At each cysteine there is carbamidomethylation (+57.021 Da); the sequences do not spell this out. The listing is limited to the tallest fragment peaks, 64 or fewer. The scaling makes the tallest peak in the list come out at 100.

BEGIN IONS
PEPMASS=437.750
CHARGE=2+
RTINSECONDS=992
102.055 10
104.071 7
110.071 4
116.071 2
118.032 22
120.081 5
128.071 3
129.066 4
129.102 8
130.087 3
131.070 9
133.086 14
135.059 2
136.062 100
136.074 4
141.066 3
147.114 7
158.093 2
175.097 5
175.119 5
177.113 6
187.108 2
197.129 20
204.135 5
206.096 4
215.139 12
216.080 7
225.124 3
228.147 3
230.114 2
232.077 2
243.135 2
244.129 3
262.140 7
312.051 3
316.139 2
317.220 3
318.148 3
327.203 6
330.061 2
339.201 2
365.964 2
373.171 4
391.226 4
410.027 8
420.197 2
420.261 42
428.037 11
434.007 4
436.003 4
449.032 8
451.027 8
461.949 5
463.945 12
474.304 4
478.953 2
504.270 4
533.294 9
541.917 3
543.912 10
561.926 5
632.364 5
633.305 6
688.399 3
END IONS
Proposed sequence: EIVSEIGK (90%)
Chemical formula: C38H67N9O14 | Monoisotopic mass: 873.4807 Da | Share of listed intensity explained: 14% | Backbone bonds with an ion: 5 of 7 | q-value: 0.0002
Annotated peaks: 102.055 a1; 129.102 y1-H2O; 130.087 y1-NH3; 147.114 y1; 187.108 y2-NH3; 204.135 y2; 215.139 a2; 225.124 b2-H2O; 243.135 b2; 317.220 y3; 533.294 y5; 632.364 y6

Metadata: Cleavage enzyme: trypsin. Instrument used: Orbitrap Exploris 240. Fragmentation used: HCD.